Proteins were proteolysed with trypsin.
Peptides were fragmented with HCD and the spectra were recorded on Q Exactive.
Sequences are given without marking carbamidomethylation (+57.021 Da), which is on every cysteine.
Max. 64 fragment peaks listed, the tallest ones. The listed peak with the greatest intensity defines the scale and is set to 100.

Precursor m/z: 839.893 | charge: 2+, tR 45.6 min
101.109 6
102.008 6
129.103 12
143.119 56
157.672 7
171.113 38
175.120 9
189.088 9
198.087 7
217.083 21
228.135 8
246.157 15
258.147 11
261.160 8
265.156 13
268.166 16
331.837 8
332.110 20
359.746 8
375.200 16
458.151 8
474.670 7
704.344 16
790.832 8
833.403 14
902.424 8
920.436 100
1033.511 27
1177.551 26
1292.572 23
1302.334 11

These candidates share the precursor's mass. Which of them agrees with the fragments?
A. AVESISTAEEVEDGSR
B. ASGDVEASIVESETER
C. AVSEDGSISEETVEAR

C, peptide AVSEDGSISEETVEAR.

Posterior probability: 0.99
Peak identities: 175.12 is y1, 246.16 is y2, 375.20 is y3, 704.34 is y6, 833.40 is y7, 920.44 is y8, 1033.51 is y9, 1177.55 is y11, 1292.57 is y12, 171.11 is b2, 258.15 is b3, 902.42 is y8-H2O, 143.12 is a2, 189.09 is internal-SE-CO, 217.08 is internal-SE, 332.11 is internal-SED